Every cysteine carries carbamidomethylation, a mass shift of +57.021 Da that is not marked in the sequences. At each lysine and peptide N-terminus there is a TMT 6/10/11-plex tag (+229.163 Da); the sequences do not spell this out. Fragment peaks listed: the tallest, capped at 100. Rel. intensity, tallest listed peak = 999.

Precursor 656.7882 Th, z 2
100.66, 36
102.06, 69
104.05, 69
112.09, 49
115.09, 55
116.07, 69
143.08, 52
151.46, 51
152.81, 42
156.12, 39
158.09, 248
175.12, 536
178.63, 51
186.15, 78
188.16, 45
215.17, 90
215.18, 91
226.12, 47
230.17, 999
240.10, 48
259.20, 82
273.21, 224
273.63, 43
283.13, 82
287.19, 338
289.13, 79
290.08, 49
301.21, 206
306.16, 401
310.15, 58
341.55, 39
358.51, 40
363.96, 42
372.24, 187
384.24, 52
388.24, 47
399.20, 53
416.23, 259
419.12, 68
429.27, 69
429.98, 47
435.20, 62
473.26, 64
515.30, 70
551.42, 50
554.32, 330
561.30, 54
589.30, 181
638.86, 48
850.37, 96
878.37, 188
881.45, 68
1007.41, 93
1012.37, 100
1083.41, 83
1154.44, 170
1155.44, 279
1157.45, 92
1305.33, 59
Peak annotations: immonium E at 102.06; immonium M at 104.05; immonium R-NH3 at 112.09; y1-NH3 at 158.09; y1 at 175.12; whole tag at 230.17; a1 at 273.21; y2-NH3 at 289.13; b1 at 301.21; y2 at 306.16; b2 at 372.24; internal-CEE at 419.12; b3 at 429.27; y3 at 435.20; a4 at 561.30; b4 at 589.30; a6 at 850.37; b6 at 878.37; b7 at 1007.41; y8 at 1012.37
Sequence: AAGCCEEMR (firm, 99%)
Mods: only the fixed ones
Theoretical neutral mass: 1311.5573 Da
Error: +3.5 ppm
Explained intensity: 54%
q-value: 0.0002
Protein match: Angiopoietin-related protein 7 (Angptl7, Q8R1Q3)
Residues: 33-41
Organism: Mus musculus
Measured neutral mass: 1311.562 Da

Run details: This one is from Mus musculus. Sample conditions: material: skeletal muscle. Cleavage enzyme: trypsin. Analysis was carried out on Q Exactive HF.